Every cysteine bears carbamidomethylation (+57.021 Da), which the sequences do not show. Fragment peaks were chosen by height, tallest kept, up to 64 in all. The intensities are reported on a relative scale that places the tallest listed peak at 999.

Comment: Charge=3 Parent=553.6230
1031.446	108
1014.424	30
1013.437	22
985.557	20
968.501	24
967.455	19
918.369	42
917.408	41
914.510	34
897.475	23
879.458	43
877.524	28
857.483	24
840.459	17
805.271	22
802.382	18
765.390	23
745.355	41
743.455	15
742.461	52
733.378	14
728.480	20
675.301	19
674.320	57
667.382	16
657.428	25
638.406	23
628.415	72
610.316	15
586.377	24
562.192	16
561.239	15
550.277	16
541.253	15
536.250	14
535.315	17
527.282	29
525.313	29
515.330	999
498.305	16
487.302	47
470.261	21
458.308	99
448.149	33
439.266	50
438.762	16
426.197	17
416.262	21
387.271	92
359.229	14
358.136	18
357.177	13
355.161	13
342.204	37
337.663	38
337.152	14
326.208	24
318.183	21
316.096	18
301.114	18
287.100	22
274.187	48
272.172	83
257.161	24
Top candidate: LLDQGM(+15.99)AGDNIGALVR
How sure: 99%
Chemical formula: C69H119N21O24S
Monoisotopic mass: 1657.8458 Da
Bonds covered: 12 of 15
Explained peaks: y2 274.187, y3 387.271, y4 458.308, y5 515.330, y6 628.415, y7 742.461, y8 857.483, y9 914.510, b3 342.204, b4 470.261, b5 527.282, b6 674.320, b7 745.355, b8 802.382, b9 917.408, b10 1031.446, y2-NH3 257.161, y5-NH3 498.305, y8-NH3 840.459, y9-NH3 897.475, b6-CH4SO 610.316, b10-CH4SO 967.455, b10-H2O 1013.437, b10-NH3 1014.424, internal GDN 287.100, internal DQG 301.114, internal LDQ 357.177, internal AGDN 358.136, internal DQGM(+15.99) 448.149

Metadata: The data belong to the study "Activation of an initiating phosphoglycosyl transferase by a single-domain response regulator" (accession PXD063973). Sample origin: Myxococcus xanthus DK 1622. Sample details: strain: DK1622 background; material: cells. Peptides were generated by digestion with trypsin. Fragmentation by HCD; spectra measured on Orbitrap Exploris 480.